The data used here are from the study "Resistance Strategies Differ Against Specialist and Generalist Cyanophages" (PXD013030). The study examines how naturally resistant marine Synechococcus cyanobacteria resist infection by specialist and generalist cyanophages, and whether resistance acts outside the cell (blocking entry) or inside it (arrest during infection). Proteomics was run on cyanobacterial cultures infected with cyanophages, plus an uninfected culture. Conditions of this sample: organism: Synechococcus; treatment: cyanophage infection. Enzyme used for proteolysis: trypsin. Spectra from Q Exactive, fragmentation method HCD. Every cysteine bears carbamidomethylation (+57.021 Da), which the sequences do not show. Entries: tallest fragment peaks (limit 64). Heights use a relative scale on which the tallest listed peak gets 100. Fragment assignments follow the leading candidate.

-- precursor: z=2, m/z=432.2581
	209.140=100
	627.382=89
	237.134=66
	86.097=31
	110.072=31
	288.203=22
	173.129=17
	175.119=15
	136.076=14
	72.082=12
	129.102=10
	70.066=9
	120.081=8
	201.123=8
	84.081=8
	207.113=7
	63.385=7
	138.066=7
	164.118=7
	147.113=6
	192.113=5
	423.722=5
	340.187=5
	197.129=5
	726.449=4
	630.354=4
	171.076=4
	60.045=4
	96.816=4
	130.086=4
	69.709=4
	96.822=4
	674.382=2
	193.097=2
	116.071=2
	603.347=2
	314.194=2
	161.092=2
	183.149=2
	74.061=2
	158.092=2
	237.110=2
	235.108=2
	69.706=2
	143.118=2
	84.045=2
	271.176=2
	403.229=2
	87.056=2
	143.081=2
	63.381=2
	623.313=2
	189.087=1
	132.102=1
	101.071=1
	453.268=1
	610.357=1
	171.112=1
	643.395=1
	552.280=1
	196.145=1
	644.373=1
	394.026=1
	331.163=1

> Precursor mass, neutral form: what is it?
M = (m/z − 1.00728) × 2 = 862.502 Da.

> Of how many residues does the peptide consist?
A total of 7 residues.

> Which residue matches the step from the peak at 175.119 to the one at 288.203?
The residue matching the gap of 113.084 is leucine or isoleucine (L/I), residue mass 113.084.

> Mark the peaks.
175.119 = y1, 288.203 = y2, 627.382 = y5, 314.194 = y5++, 726.449 = y6, 237.134 = b2, 158.092 = y1-NH3, 271.176 = y2-NH3, 610.357 = y5-NH3, 209.140 = a2, 197.129 = VP internal, 340.187 = PLE internal, 453.268 = PLEI internal, 70.066 = imm P, 72.082 = imm V, 84.045 = imm E-H2O, 86.097 = imm L/I, 110.072 = imm H

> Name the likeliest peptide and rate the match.
HVPLEIR
ID confidence: good, 85%

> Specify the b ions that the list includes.
b2.

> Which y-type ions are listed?
y1, y2, y5 and y6.

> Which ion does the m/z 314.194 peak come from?
m/z 314.194 is y5++: the last 5 residues (PLEIR), charge 2+.

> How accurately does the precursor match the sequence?
Theory gives m/z 432.2585; the error is then -1.0 ppm.